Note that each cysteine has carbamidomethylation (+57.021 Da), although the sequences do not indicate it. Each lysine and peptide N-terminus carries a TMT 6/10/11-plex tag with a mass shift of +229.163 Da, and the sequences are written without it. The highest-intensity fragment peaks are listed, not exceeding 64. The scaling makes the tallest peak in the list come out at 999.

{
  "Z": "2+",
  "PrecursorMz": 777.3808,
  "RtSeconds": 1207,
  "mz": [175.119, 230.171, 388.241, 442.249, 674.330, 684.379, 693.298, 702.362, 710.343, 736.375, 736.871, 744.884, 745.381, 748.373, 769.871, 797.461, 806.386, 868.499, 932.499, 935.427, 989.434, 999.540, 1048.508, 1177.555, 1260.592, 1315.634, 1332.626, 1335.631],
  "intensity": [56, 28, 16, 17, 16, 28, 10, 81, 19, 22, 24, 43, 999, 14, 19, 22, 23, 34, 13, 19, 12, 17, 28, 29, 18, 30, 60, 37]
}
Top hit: M(+15.99)ELELAMNSDR - 0.90
Modifications: oxidation on M1; Chemical formula: C60[13C]4H109N16[15N]O23S2; Monoisotopic mass: 1552.7428 Da; Mass error: +2.7 ppm; Intensity explained: 79%; Backbone bonds with an ion: 7 of 10; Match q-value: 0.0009; Protein's organism: Chlamydomonas reinhardtii; Observed mass: 1552.747 Da
What each peak is: precursor-CH4SO++ 745.381 | y1 175.119 | b6-CH4SO 868.499 | b10-CH4SO 1315.634 | y10 1177.555 | y9 1048.508 | cleaved tag 230.171 | b4-CH4SO 684.379 | y7 806.386 | b5-CH4SO 797.461 | y8 935.427 | b7-CH4SO 999.540 | b2-CH4SO 442.249 | b4 748.373 | b6 932.499 | y6 693.298

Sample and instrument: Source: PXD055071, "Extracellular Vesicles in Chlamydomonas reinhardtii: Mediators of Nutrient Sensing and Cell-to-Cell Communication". The sample is from Chlamydomonas reinhardtii. Experimental condition: material: extracellular vesicles from culture medium. Proteolysis was carried out with trypsin. Mass spectrometer: Orbitrap Fusion. Fragmentation method: HCD.